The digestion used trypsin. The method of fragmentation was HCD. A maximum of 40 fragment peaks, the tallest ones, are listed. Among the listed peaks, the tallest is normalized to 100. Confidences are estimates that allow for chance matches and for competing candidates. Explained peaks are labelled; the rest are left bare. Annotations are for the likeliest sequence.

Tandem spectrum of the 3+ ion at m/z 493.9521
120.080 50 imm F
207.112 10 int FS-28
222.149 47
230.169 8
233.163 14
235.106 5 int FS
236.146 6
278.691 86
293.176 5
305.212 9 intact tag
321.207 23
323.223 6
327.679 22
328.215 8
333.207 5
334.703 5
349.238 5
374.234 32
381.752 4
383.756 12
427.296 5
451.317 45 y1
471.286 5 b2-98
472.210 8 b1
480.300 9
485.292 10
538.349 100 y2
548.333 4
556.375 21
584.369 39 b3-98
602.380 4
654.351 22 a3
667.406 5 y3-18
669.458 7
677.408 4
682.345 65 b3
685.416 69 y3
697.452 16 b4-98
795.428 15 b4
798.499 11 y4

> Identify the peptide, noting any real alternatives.
[+304.2071]-S[+79.9663]PIIFSK[+304.2071]
Probability: 0.99